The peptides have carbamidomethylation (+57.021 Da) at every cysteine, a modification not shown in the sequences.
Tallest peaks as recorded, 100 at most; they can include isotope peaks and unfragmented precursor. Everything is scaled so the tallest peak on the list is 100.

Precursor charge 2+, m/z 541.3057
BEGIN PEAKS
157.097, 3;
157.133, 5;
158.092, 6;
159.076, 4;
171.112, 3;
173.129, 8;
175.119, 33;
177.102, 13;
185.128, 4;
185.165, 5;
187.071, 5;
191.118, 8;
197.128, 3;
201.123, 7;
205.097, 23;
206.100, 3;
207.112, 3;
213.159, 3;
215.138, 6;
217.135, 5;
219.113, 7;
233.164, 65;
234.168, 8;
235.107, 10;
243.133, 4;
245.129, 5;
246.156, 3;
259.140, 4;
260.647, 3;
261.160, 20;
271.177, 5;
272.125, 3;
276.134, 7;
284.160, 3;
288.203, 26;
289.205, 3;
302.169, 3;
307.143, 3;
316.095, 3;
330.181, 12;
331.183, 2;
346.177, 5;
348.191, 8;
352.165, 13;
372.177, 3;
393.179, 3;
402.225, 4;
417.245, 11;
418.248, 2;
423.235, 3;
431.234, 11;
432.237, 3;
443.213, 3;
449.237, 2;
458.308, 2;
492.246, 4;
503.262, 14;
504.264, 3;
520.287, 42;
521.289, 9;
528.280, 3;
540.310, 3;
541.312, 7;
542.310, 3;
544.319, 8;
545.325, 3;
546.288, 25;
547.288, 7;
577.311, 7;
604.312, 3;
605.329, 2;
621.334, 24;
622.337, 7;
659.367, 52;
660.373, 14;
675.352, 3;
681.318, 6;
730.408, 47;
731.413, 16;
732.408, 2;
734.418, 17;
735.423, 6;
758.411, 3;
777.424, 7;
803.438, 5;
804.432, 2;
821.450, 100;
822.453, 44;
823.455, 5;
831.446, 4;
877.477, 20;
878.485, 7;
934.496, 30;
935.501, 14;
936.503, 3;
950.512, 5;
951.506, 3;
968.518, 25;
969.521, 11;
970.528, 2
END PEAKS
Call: IFSLTPFTR [99%]
Formula: C52H80N12O13 | Precursor error: +0.1 ppm | Intensity explained: 52% | Protein's organism: Ruegeria pomeroyi | Order not shown by the fragments: F7-T8
Peak annotations:
mz,ion
821.450,y_7
233.164,a_2
822.453,y_7 M+1
520.287,y_4
175.119,y_1
968.518,y_8
621.334,y_5
261.160,b_2
734.418,y_6
503.262,y_4-NH3
330.181,b_3-H2O
969.521,y_8 M+1
235.107,int FS
521.289,y_4 M+1
234.168,a_2 M+1
173.129,int SL-CO
348.191,b_3
622.337,y_5 M+1
201.123,int SL
735.423,y_6 M+1
158.092,y_1-NH3
215.138,int LT
217.135,int PF-CO
823.455,y_7 M+2
245.129,int PF
950.512,y_8-H2O
803.438,y_7-H2O
346.177,int TPF
402.225,y_7-H2O++
259.140,y_2-NH3
197.128,int LT-H2O
302.169,y_5-H2O++
504.264,y_4-NH3 M+1
260.647,y_4++
604.312,y_5-NH3
207.112,int FS-CO
423.235,y_3
449.237,int FSLT
970.528,y_8 M+2
331.183,b_3-H2O M+1
Likely co-fragmented peptide: FGFALEEIR, 2+, precursor 541.29. Ions: b_2 205.097, y_2 288.203, b_3 352.165, y_3 417.245, y_4 546.288, y_5 659.367, y_6 730.408, y_7 877.477, y_8 934.496

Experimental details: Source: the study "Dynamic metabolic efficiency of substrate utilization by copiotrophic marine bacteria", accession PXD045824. The study covers Alteromonas macleodii and Ruegeria pomeroyi DSS-3. Sample conditions: strain: DSS-3; material: cells; medium: acetate. Enzyme: trypsin. The instrument in this experiment was Orbitrap Fusion.